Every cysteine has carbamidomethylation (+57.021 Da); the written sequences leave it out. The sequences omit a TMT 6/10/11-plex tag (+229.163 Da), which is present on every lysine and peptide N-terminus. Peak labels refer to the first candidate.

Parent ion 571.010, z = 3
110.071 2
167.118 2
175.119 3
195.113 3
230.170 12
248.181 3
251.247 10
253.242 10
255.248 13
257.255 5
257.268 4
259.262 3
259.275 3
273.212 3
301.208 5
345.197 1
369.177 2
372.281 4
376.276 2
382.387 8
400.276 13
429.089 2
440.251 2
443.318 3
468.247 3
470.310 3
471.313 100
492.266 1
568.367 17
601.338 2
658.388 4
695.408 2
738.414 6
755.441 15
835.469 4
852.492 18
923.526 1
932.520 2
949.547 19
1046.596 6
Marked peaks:
y1: 175.119
y6: 658.388
y7: 755.441
y8: 852.492
y9: 949.547
y10: 1046.596
b1: 301.208
b2: 400.276
b3: 471.313
b4: 568.367
y7-NH3: 738.414
y8-NH3: 835.469
y9-NH3: 932.520
a1: 273.212
a2: 372.281
a3: 443.318
PP-CO internal: 167.118
PP internal: 195.113
PPSS internal: 369.177
PPSSV internal: 468.247
intact tag: 230.170
Sequence: AVAPPPPPPPSSVIR
P(correct): 99%
Close rivals: none found
Modified residues: only the fixed ones | Formula: C77[13C]4H132N19[15N]O20 | Matched intensity: 76% | Cleavages seen: 10 of 14 | Protein match: RNA binding motif protein 4.3 (A0A3Q2GF27) | Species: Cyprinodon variegatus | Order not fixed by the main ion series: P10-I14

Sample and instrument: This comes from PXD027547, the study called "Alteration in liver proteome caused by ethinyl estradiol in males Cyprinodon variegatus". This sample is of Cyprinodon variegatus origin. Sample conditions: run type: fraction series; material: liver; sex: male; TMT mix: 5 ethinyl estradiol 100 ng/L pools and 5 solvent control (DMSO) pools; time: 7 days exposure. Proteolytic enzyme: trypsin. Run on LTQ Orbitrap Elite.